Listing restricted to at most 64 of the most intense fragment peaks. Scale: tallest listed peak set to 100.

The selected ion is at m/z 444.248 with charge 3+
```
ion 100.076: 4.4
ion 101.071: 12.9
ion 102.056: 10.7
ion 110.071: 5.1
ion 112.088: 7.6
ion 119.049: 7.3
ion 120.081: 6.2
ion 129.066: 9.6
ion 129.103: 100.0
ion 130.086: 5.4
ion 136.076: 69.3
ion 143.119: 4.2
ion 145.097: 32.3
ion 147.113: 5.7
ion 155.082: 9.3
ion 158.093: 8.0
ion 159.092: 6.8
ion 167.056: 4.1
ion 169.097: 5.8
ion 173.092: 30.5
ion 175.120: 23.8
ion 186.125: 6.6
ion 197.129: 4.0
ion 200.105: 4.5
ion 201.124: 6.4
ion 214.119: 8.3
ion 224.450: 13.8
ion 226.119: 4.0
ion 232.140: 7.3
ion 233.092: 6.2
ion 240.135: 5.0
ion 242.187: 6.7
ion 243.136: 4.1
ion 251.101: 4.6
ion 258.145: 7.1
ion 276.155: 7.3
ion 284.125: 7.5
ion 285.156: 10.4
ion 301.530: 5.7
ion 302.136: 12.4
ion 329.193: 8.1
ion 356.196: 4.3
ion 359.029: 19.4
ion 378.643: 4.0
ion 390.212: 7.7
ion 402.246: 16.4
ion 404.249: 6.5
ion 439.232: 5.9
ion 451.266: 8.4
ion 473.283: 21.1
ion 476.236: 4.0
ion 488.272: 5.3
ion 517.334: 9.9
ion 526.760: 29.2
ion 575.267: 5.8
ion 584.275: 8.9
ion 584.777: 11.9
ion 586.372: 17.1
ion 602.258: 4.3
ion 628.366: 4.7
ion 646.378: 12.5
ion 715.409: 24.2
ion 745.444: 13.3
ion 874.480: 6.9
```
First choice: [Carbamidomethyl]-VGAATEVELKEK, probability 70%; other, probability 30%
Neutral mass: 1329.722 Da
Assigned peaks: 102.056 imm E | 129.103 a1+ | 130.086 y1-NH3+ | 147.113 y1+ | 186.125 a2+ | 200.105 int GAA | 214.119 b2+ | 258.145 y2-H2O+ | 276.155 y2+ | 284.125 int ATE-H2O | 285.156 b3+ | 302.136 int ATE | 356.196 b4+ | 404.249 y3+ | 439.232 b5-H2O+ | 488.272 y8++ | 517.334 y4+ | 628.366 y5-H2O+ | 646.378 y5+ | 745.444 y6+ | 874.480 y7+

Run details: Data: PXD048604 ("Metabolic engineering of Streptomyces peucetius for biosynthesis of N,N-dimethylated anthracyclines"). The biological material was derived from Streptomyces peucetius subsp. caesius. The proteins had been digested by trypsin. These are HCD spectra acquired on Q Exactive HF.